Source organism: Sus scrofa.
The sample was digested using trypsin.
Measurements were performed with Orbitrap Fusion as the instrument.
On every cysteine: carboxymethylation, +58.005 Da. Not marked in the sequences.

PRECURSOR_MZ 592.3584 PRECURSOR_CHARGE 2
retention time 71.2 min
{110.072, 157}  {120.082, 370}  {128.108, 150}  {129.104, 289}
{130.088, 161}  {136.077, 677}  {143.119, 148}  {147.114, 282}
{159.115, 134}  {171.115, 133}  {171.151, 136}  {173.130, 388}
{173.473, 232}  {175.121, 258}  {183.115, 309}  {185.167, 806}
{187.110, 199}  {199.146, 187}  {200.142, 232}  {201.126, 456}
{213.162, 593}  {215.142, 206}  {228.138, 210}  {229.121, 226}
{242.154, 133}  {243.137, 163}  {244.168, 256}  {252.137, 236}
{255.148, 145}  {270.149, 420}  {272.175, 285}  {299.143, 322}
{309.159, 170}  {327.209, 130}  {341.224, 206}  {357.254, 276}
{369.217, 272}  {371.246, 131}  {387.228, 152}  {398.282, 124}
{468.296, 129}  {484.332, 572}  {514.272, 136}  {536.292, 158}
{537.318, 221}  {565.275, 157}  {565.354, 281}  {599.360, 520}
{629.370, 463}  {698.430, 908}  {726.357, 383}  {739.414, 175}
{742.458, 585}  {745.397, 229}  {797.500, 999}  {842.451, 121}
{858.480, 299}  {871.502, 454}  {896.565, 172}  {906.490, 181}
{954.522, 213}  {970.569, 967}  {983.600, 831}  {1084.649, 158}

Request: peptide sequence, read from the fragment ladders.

Precursor record: m/z 592.3584 | charge 2+ | neutral mass 1182.702 Da.

y series, reading in from the C-terminus, initial value water plus a proton (19.018):
y1 175.121: +156.103 = R
y2 272.175: +97.054 = P
y3 371.246: +99.071 = V
y4 484.332: +113.086 = L/I
y5 599.360: +115.028 = D
y6 698.430: +99.070 = V
y7 797.500: +99.070 = V
y8 896.565: +99.065 = V
y9 983.600: +87.035 = S
y10 1084.649: +101.049 = T
The last y ion falls 99.06 short of MH+, which corresponds to V

b ions in order from the N-terminus, measured from a proton (1.007):
b2 201.126: +200.119 = a mass that would fit L/I + S, or T + V
b4 387.228: +186.102 = a mass that would fit S + V

The peptide comes out as VTSVVVDIVPR, calculated mass 1182.697 Da. The steps do not tell L from I, so the letters chosen there are not shown by the ladders.

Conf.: 99%
What each peak is: y7 at 797.500, y6 at 698.430, y9 at 983.600, y4 at 484.332, y5 at 599.360, b2 at 201.126, b3-18 at 270.149, a2 at 173.130, b2-18 at 183.115, y2 at 272.175, b4-18 at 369.217, y1 at 175.121, y8 at 896.565, y10 at 1084.649, b4 at 387.228, y2-17 at 255.148, y3 at 371.246